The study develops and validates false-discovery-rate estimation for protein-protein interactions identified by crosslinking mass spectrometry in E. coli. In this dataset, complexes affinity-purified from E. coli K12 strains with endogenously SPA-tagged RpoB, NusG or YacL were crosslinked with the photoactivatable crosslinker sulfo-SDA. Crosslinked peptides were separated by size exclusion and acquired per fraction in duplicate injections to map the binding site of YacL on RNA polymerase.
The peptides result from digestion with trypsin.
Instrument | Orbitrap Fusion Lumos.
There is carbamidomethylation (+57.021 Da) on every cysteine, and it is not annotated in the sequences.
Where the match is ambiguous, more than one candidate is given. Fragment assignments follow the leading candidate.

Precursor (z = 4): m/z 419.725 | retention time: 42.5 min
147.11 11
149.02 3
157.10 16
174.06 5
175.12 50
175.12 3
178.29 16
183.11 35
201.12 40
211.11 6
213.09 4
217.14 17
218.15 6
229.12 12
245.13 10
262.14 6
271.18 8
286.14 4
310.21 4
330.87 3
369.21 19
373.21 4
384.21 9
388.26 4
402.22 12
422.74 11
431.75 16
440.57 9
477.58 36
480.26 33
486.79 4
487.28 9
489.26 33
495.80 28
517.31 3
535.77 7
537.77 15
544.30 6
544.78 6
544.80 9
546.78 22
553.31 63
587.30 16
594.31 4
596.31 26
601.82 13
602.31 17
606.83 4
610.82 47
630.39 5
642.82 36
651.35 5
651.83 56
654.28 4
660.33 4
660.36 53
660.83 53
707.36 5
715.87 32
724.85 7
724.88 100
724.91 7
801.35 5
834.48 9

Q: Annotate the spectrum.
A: y1 147.11 | y2 262.14 | y4 517.31 | y5 630.39 | y7 834.48 | y8 2+ 495.80 | y8 3+ 330.87 | y9 2+ 553.31 | y9 3+ 369.21 | y10 2+ 610.82 | y11 2+ 660.36 | y11 3+ 440.57 | y12 2+ 724.88 | y8-H2O 2+ 486.79 | y8-NH3 2+ 487.28 | y9-H2O 2+ 544.30 | y9-NH3 2+ 544.80 | y10-H2O 2+ 601.82 | y10-NH3 2+ 602.31 | y11-H2O 2+ 651.35 | y12-H2O 2+ 715.87 | int. GV 157.10 | int. VE-CO 201.12 | int. VE-H2O 211.11 | int. VE 229.12 | int. GVE 286.14

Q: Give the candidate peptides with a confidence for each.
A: AGVEVDDRGFIRVDK
How sure: 99%